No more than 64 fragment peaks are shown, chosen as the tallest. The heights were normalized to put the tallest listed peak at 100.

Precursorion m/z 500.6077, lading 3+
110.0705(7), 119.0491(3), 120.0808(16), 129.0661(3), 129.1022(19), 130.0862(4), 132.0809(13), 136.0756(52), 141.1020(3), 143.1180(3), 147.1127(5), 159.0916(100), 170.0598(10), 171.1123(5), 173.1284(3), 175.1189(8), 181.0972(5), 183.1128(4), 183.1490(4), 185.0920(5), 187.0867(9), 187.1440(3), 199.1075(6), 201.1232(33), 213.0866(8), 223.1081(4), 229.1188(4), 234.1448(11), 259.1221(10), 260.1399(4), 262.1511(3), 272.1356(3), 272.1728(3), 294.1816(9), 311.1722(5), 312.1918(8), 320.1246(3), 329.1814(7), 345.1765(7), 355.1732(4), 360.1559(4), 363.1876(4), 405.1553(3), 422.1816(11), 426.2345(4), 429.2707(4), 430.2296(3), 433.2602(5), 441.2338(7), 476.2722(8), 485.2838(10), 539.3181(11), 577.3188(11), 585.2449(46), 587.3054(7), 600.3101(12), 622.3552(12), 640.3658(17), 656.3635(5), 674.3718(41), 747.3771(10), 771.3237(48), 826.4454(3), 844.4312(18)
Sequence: KAEPITWPTLESK (99%)
Calculated mass: 1498.8031 Da; Mass error: -1.2 ppm; Share of listed intensity explained: 42%; Bonds covered: 10 of 12; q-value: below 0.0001; Protein match: Cysteine and histidine-rich domain (Chord)-containing, zinc binding protein, putative (G4LYA2); Position in protein: 312-324; Organism: Schistosoma mansoni; Observed mass: 1498.801 Da
Peak assignments: imm W 159.0916; y6 674.3718; y1-H2O 129.1022; b6 640.3658; b6-H2O 622.3552; y5 577.3188; b5 539.3181; y2 234.1448; int. PIT-H2O 294.1816; y4 476.2722; int. PIT 312.1918; int. EPIT 441.2338; b3 329.1814; y3-H2O 345.1765; y6-H2O 656.3635; y1 147.1127; b3-H2O 311.1722; b4 426.2345; y1-NH3 130.0862; y3 363.1876; b2-NH3 183.1128; b7 826.4454

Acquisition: Sampled organism(s): Schistosoma mansoni. Sample conditions: material: esophageal fragment; time: adult, 45 days after mouse infection. The protein sample was treated with trypsin for digestion.